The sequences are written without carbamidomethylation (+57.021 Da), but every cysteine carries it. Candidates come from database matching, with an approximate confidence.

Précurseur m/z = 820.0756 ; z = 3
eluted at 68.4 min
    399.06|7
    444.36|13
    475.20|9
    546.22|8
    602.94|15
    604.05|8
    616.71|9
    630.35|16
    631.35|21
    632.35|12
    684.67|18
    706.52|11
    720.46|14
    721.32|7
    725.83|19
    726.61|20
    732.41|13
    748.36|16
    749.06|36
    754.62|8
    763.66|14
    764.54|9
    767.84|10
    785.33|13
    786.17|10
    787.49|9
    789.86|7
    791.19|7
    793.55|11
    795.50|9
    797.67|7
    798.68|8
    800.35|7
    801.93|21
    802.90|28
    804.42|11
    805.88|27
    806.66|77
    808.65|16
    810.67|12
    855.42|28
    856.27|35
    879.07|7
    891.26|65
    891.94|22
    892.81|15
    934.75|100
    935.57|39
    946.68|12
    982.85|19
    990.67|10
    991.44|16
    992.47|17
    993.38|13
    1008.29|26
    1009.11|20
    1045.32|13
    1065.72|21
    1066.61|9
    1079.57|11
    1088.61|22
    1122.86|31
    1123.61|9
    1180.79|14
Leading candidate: VDNDFSAVDGAYFHEILHGVPR
Reliability: firm, 99%
Mods: none
Molecular formula: C111H160N30O34
Theoretical neutral mass: 2457.1713 Da
Bond coverage: 9 of 21
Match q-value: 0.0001
Precursor neutral mass: 2457.205 Da
Order not fixed by the main ion series: V1-D2, S6-A7, G10-A11, F13-R22
Peaks accounted for:
444.36,b4
546.22,b11 2+
602.94,y10 2+
684.67,y11 2+
748.36,y13 2+
805.88,y14 2+
855.42,y15 2+
891.26,y16 2+ or b16 2+
934.75,y17 2+
1008.29,y18 2+
1065.72,y19 2+
1122.86,y20 2+

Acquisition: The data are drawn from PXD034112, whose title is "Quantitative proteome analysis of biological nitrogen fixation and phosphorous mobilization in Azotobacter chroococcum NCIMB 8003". The sample: organism: Azotobacter chroococcum; strain: NCIMB 8003; material: cells. Proteins were cut into peptides with trypsin. Spectra were acquired by CID fragmentation; the instrument was Orbitrap Fusion. Low-resolution MS/MS; allow 0.5 m/z on fragment masses.